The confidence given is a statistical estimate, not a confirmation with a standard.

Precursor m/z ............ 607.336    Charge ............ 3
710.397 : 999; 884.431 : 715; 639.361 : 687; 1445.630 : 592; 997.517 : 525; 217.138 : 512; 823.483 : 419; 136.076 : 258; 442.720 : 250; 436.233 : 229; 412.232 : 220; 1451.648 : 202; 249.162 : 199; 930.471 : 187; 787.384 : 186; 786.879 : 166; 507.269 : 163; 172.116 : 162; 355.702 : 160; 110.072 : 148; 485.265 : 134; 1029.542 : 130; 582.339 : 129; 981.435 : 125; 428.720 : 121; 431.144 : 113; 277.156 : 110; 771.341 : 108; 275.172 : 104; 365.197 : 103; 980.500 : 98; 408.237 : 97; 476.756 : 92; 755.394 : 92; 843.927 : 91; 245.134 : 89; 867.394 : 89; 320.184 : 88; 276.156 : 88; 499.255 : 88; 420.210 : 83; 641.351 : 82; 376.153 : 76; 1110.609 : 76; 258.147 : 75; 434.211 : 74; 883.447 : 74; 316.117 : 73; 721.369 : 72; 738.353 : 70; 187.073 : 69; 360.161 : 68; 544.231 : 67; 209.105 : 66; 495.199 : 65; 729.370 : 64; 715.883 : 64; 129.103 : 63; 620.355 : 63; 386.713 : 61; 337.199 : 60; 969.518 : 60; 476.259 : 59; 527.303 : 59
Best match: LYLHNNQ(deam)LLAGGLHAGK
Certainty: 85%
Alternative assignments: LYLHN(deam)NQLLAGGLHAGK (confidence 5%); LYLHNN(deam)QLLAGGLHAGK (confidence 5%)
The fragments leave the site open.
PTMs: deamidation on Q7
Chemical formula: C82H130N24O23
Organism: Homo sapiens
Measured neutral mass: 1818.986 Da
Identified fragments, assuming the first:
110.072  immonium H
129.103  y1-H2O
136.076  immonium Y
209.105  HA internal
249.162  a2
258.147  y3-NH3
275.172  y3
277.156  b2
320.184  y7++
355.702  y8++
365.197  LHN internal
412.232  y4
434.211  b7-NH3++
442.720  b7++
495.199  HNNQ(deam) internal
499.255  b8++
527.303  b4
582.339  y6
639.361  y7
641.351  b5
710.397  y8
715.883  y14++
738.353  b6-NH3
755.394  b6
823.483  y9
884.431  b7
969.518  a8
980.500  b8-NH3
997.517  b8
1110.609  b9

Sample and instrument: Derived from Homo sapiens. Peptides were fragmented with HCD.